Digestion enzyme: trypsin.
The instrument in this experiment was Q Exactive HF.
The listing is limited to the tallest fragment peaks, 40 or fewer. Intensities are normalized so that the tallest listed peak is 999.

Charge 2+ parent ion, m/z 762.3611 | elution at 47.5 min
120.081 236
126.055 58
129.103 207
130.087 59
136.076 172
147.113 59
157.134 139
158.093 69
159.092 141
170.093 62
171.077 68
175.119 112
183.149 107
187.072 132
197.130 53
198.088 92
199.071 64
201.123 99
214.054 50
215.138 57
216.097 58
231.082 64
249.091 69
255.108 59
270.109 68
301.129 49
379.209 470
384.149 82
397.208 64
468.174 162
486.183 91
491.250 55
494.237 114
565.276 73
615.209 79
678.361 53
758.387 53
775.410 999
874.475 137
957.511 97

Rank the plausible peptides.
QSGETM[Oxidation]VPLADFGR - very high

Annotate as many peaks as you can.
775.41 = y7 | 379.21 = y3 | 120.08 = F immonium | 874.48 = y8 | 187.07 = internal GE | 494.24 = y4 | 175.12 = y1 | 957.51 = y9-CH4SO | 198.09 = b2-H2O | 486.18 = b5-NH3 | 384.15 = b4-H2O | 565.28 = y5 | 158.09 = y1-NH3 | 249.09 = internal TM[Oxidation] | 397.21 = internal PLAD | 231.08 = internal TM[Oxidation]-H2O | 199.07 = b2-NH3 | 255.11 = b3-H2O | 216.10 = b2 | 678.36 = y6 | 197.13 = internal VP | 758.39 = y7-NH3

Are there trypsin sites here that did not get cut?
Zero missed sites.